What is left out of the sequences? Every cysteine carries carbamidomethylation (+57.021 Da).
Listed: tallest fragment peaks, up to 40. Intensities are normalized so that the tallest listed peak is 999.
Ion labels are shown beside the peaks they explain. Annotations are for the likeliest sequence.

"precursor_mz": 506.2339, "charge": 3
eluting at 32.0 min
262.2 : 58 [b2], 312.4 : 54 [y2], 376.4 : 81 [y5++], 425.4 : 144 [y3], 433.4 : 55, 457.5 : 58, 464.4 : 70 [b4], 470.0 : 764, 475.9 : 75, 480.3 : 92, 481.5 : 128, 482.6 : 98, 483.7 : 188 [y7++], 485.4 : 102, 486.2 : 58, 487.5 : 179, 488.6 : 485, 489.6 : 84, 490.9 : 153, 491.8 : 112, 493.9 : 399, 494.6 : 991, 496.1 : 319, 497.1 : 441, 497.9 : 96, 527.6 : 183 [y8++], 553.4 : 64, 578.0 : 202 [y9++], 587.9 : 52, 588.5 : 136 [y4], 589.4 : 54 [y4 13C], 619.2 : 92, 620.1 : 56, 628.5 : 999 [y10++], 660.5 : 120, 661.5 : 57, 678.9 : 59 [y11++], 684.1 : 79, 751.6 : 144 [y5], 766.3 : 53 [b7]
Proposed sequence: CTTTSSQYYIHR 99%
Modifications: only the fixed ones
From protein: Stretch-activated cation channel MID1 (MID1, P41821)
Protein's organism: Saccharomyces cerevisiae
Observed mass: 1515.680 Da

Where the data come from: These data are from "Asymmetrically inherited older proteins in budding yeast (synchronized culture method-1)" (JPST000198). The biological source of the sample is Saccharomyces cerevisiae. Recorded for this sample: material: daughter cells; treatment: alpha-factor synchronization; time: one cell cycle after G1 release; fraction: fraction 19. The sample was digested using trypsin. Data were collected on LTQ Orbitrap. Fragment tolerance: 0.5 m/z.